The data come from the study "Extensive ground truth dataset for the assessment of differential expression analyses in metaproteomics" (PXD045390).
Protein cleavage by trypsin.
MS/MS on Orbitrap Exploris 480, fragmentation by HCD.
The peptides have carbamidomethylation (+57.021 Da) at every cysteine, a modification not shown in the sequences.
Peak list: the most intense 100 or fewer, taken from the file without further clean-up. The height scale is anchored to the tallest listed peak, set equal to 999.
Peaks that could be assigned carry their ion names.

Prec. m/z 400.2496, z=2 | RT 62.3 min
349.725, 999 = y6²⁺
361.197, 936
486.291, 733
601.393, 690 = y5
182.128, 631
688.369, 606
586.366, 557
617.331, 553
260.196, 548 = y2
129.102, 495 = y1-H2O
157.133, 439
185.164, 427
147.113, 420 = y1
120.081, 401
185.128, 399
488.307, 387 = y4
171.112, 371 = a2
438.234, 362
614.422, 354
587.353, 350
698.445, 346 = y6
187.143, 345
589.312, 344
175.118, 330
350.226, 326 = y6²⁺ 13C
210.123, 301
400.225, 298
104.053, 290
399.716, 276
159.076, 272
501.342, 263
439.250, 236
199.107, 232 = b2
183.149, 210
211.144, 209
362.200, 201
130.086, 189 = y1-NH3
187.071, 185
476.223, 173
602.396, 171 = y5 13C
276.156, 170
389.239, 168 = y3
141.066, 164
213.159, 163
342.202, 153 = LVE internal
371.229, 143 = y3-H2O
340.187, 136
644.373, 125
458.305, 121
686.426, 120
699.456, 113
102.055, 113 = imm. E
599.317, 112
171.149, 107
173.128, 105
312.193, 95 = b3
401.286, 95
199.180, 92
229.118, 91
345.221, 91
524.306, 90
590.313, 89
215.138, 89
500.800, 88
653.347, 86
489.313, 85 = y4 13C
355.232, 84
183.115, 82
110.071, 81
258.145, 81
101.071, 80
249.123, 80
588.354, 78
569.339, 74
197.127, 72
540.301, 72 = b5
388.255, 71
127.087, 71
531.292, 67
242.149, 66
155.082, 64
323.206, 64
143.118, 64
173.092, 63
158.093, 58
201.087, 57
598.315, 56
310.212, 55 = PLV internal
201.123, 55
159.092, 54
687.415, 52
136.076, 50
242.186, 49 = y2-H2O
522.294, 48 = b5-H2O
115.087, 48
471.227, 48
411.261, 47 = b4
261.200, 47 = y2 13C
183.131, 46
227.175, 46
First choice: TPLVELK
Match probability: 0.50
Close rivals: TPIVELK [0.50]
The I/L forms fit the peaks equally well.
Neutral mass: 798.485 Da